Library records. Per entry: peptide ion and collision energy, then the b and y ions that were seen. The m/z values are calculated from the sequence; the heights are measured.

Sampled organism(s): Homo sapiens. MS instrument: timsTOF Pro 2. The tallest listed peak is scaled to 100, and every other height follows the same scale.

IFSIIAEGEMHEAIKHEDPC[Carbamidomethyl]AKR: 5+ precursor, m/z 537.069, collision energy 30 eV
(316.171) 46 = y5^2+
(348.192) 49 = b3
(374.251) 43 = y3
(506.735) 51 = y8^2+
(534.282) 54 = y4
(570.783) 38 = y9^2+
(631.334) 100 = y5
(662.843) 47 = y11^2+
(746.361) 27 = y6
(795.894) 29 = y13^2+
(861.414) 70 = y14^2+
(875.404) 37 = y7
(925.935) 33 = y15^2+
(954.446) 31 = y16^2+
(1012.463) 53 = y8
(1018.967) 24 = y17^2+
(1054.486) 37 = y18^2+
(1111.028) 36 = y19^2+
(1140.558) 20 = y9
(1590.781) 5 = y13

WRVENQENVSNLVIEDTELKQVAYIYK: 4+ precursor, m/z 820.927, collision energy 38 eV
(310.176) 51 = y2
(343.174) 47 = b5^2+
(407.204) 54 = b6^2+
(471.725) 86 = b7^2+
(528.747) 32 = b8^2+
(563.337) 54 = y9^2+
(571.299) 50 = b4
(578.281) 58 = b9^2+
(586.324) 47 = y4
(621.797) 87 = b10^2+
(627.858) 43 = y10^2+
(657.361) 16 = y5
(678.382) 40 = y11^2+
(678.818) 39 = b11^2+
(685.342) 49 = b5
(735.360) 63 = b12^2+
(756.429) 23 = y6
(800.417) 44 = y13^2+
(813.400) 44 = b6
(856.959) 80 = y14^2+
(884.488) 47 = y7
(906.493) 100 = y15^2+
(942.443) 40 = b7
(963.035) 12 = y16^2+
(1012.583) 12 = y8
(1020.057) 62 = y17^2+
(1056.486) 33 = b8
(1063.573) 90 = y18^2+
(1113.107) 34 = y19^2+
(1125.667) 46 = y9
(1155.554) 34 = b9
(1170.128) 37 = y20^2+
(1242.586) 26 = b10
(1469.713) 15 = b12
(1469.756) 18 = y25^2+
(1470.784) 12 = y12
(1599.826) 40 = y13

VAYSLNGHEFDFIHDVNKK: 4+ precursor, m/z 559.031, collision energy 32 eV
(488.319) 24 = y4
(500.782) 64 = y8^2+
(603.346) 37 = y5
(631.830) 82 = y10^2+
(696.351) 100 = y11^2+
(740.405) 51 = y6
(764.881) 77 = y12^2+
(793.392) 9 = y13^2+
(850.413) 82 = y14^2+
(950.471) 57 = y16^2+
(1000.557) 37 = y8
(1032.003) 54 = y17^2+
(1262.653) 27 = y10
(1391.695) 86 = y11

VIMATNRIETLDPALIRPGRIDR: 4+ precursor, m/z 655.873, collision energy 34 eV
(344.200) 72 = b3
(514.781) 98 = b9^2+
(632.386) 96 = y11^2+
(689.899) 100 = y12^2+
(713.405) 71 = y6
(796.965) 78 = y14^2+
(861.487) 54 = y15^2+
(1028.556) 22 = b9
(1031.578) 71 = b19^2+
(1053.101) 72 = y18^2+
(1109.628) 51 = b20^2+
(1357.714) 51 = b12

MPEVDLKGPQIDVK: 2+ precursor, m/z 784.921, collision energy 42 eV
(358.143) 100 = b3
(361.208) 52 = y3
(457.212) 32 = b4
(474.292) 58 = y4
(572.238) 50 = b5
(685.323) 20 = b6
(699.404) 71 = y6
(756.425) 51 = y7
(813.417) 58 = b7
(870.439) 52 = b8
(884.520) 38 = y8
(997.604) 39 = y9
(1095.550) 32 = b10
(1112.631) 55 = y10
(1208.634) 16 = b11
(1211.699) 28 = y11
(1323.661) 10 = b12
(1340.742) 25 = y12
(1437.795) 45 = y13

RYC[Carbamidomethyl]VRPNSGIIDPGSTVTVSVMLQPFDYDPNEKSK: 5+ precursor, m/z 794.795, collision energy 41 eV
(234.145) 45 = y2
(351.693) 5 = y6^2+
(362.240) 32 = y3
(491.282) 59 = y4
(602.306) 33 = b10^2+
(605.325) 59 = y5
(658.848) 55 = b11^2+
(670.312) 30 = y11^2+
(702.378) 55 = y6
(716.362) 100 = b12^2+
(734.341) 16 = y12^2+
(735.372) 22 = b5
(790.883) 51 = y13^2+
(793.399) 63 = b14^2+
(817.405) 16 = y7
(836.915) 48 = b15^2+
(856.403) 29 = y14^2+
(887.439) 60 = b16^2+
(936.973) 54 = b17^2+
(949.454) 37 = y16^2+
(980.468) 37 = y8
(987.497) 37 = b18^2+
(1033.500) 41 = b8
(1049.512) 63 = y18^2+
(1095.495) 16 = y9
(1149.570) 19 = y20^2+
(1195.601) 54 = b22^2+
(1242.564) 12 = y10
(1339.616) 49 = y11
(1467.675) 30 = y12

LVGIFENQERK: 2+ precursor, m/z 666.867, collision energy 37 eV
(213.160) 67 = b2
(270.181) 100 = b3
(383.265) 44 = b4
(432.257) 36 = y3
(530.334) 65 = b5
(659.376) 39 = b6
(674.358) 47 = y5
(803.401) 65 = y6
(950.469) 75 = y7
(1120.575) 78 = y9
(1186.621) 39 = b10
(1219.643) 16 = y10

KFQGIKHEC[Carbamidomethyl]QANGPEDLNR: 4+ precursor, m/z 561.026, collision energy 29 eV
(276.171) 41 = b2
(289.162) 39 = y2
(372.188) 98 = y6^2+
(400.698) 45 = y7^2+
(402.246) 42 = y3
(457.720) 49 = y8^2+
(517.273) 100 = y4
(574.335) 62 = b5
(646.315) 69 = y5
(664.332) 60 = b11^2+
(702.430) 22 = b6
(721.354) 65 = b12^2+
(743.368) 48 = y6
(749.865) 64 = b13^2+
(770.334) 12 = y13^2+
(800.390) 45 = y7
(914.433) 40 = y8
(920.426) 46 = b16^2+
(968.531) 48 = b8

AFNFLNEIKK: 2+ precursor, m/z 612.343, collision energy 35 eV
(275.208) 47 = y2
(333.156) 12 = b3
(388.292) 47 = y3
(480.224) 33 = b4
(517.334) 36 = y4
(593.308) 28 = b5
(631.377) 52 = y5
(744.461) 100 = y6
(836.394) 44 = b7
(891.530) 40 = y7
(949.478) 14 = b8
(1005.573) 42 = y8
(1152.641) 20 = y9

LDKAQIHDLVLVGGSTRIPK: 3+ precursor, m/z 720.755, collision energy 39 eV
(244.166) 50 = y2
(357.213) 26 = b3
(408.240) 31 = y8^2+
(428.250) 38 = b4
(457.775) 41 = y9^2+
(461.243) 85 = b8^2+
(514.317) 39 = y10^2+
(517.785) 36 = b9^2+
(556.309) 31 = b5
(567.319) 69 = b10^2+
(623.861) 84 = b11^2+
(673.396) 59 = b12^2+
(701.430) 24 = y6
(746.436) 31 = y14^2+
(758.452) 16 = y7
(802.978) 26 = y15^2+
(806.452) 26 = b7
(815.473) 77 = y8
(867.007) 50 = y16^2+
(902.507) 50 = b17^2+
(902.526) 32 = y17^2+
(914.542) 100 = y9
(921.479) 19 = b8
(959.049) 23 = b18^2+
(966.573) 32 = y18^2+
(1007.576) 12 = b19^2+
(1024.087) 24 = y19^2+
(1027.626) 34 = y10
(1034.563) 23 = b9
(1126.694) 27 = y11
(1133.631) 18 = b10
(1239.778) 24 = y12
(1246.715) 32 = b11

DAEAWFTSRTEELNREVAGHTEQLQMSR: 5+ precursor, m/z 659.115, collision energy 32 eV
(316.114) 61 = b3
(387.151) 83 = b4
(393.191) 100 = y3
(521.250) 71 = y4
(573.230) 60 = b5
(634.334) 77 = y5
(743.359) 83 = y13^2+
(762.393) 97 = y6
(821.410) 83 = y14^2+
(891.435) 67 = y7
(992.483) 49 = y8

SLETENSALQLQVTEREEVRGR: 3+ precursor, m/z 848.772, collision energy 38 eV
(451.252) 100 = y7^2+
(560.256) 58 = b5
(761.331) 46 = b7
(832.368) 88 = b8
(936.008) 40 = y16^2+
(945.452) 54 = b9
(1057.551) 43 = y18^2+
(1073.511) 34 = b10
(1108.075) 45 = y19^2+
(1172.596) 34 = y20^2+
(1229.138) 6 = y21^2+

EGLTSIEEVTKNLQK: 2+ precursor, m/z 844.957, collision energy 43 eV
(275.171) 59 = y2
(300.155) 100 = b3
(401.203) 56 = b4
(488.235) 41 = b5
(502.298) 42 = y4
(601.319) 65 = b6
(630.393) 48 = y5
(730.362) 33 = b7
(731.441) 67 = y6
(830.509) 44 = y7
(859.404) 97 = b8
(958.473) 45 = b9
(959.552) 10 = y8
(1088.595) 64 = y9
(1201.679) 48 = y10
(1288.711) 8 = y11
(1389.758) 10 = y12
(1414.742) 68 = b13
(1542.801) 43 = b14